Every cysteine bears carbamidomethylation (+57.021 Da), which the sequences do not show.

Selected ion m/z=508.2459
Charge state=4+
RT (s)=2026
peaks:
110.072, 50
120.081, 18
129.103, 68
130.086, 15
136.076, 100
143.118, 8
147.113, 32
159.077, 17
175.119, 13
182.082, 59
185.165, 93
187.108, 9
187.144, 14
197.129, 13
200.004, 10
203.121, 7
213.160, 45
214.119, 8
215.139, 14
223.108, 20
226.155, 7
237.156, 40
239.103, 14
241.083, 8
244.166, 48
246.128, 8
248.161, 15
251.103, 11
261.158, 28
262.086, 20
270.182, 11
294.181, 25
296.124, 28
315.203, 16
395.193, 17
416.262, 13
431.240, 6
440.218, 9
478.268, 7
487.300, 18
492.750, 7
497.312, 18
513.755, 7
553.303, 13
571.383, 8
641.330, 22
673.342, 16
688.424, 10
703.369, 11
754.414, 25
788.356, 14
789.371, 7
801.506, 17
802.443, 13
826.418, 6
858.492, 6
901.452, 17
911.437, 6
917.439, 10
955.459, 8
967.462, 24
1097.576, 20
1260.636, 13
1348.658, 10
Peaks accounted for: Imm-H 110.07; Imm-Y 136.08; y1 175.12; y4 416.26; y5 487.30; y8 826.42; y9 955.46
Peptide: NAAHYANYGLEDSHAAGIR, probability 90%
Chemical formula: C87H128N28O29
Theoretical neutral mass: 2028.9402 Da
Intensity explained: 16%
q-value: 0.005
From protein: DUF4340 domain-containing protein (FUT82_00115, A0A0B7GZ54)
Protein positions: 123-141
Stretches of unproven order: N1-L10, D12-H14, A16-I18

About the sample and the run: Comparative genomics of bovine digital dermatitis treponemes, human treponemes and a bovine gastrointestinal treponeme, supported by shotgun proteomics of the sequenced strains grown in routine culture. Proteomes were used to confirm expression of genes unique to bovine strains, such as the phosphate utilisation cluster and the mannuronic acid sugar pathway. Experimental condition: organism: Treponema phagedenis; material: cell pellet. Proteins were digested with trypsin. Acquisition was done on Q Exactive.